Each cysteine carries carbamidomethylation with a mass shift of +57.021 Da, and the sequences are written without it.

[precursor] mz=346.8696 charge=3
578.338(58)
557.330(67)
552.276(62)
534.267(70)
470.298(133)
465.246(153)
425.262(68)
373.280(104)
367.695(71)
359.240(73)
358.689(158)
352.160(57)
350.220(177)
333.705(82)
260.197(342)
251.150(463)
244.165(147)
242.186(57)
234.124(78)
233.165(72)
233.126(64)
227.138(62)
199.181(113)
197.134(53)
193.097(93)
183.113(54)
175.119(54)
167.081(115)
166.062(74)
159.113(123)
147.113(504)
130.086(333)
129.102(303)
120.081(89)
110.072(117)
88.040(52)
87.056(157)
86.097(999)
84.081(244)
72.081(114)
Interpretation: LHVDSNLLK
Est. probability: 0.99
Molecular formula: C46H79N13O14
Monoisotopic mass: 1037.5869 Da
Explained intensity: 76%
Cleavages seen: 7 of 8
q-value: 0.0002
Protein match: Apolipophorin (PSYICH_LOCUS3168, A0A9P0CET2)
Position in protein: 1173-1181
Observed mass: 1037.587 Da
Fragment annotation: 147.113 y1; 260.197 y2; 373.280 y3; 244.165 y4++; 251.150 b2; 350.220 b3; 465.246 b4; 233.126 b4++; 552.276 b5; 129.102 y1-H2O; 130.086 y1-NH3; 242.186 y2-H2O; 470.298 y4-NH3; 557.330 y5-NH3; 534.267 b5-H2O; 352.160 int. HVD; 72.081 Imm-V; 84.081 Imm-K-NH3; 86.097 Imm-L/I; 87.056 Imm-N; 88.040 Imm-D; 110.072 Imm-H

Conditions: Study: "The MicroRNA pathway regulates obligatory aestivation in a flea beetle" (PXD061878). The sample under study is from Psylliodes chrysocephalus. Experimental condition: material: whole body, adult females (pool of 4). Cleavage enzyme: trypsin. Spectra were acquired by HCD fragmentation; the instrument was Q Exactive.